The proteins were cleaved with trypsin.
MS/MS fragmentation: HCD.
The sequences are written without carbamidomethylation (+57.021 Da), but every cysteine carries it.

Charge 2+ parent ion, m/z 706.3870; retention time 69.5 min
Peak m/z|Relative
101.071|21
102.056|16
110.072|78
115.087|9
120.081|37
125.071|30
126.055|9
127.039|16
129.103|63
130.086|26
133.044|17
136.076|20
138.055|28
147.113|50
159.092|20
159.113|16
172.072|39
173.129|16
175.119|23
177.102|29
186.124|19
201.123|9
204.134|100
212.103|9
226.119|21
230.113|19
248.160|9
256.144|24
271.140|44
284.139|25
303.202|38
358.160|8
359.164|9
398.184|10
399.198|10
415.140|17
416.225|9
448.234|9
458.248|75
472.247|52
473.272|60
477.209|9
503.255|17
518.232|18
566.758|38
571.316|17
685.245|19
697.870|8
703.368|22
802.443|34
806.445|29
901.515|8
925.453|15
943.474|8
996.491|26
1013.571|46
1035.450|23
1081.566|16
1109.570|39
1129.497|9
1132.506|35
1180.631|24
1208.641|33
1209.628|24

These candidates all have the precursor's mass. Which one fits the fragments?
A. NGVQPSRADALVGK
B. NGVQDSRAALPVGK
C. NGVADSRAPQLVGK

A; NGVQPSRADALVGK. Matches among the b and y ions: 12 for A, 10 for B and 9 for C.

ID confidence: 0.99
Annotated peaks:
  101.071 imm. Q
  129.103 y1-H2O
  130.086 y1-NH3
  147.113 y1
  172.072 b2
  186.124 y2-H2O
  204.134 y2
  271.140 b3
  303.202 y3
  399.198 b4
  571.316 y11^2
  697.870 parent-NH3^2
  925.453 b9
  996.491 b10
  1013.571 y10
  1109.570 b11
  1208.641 b12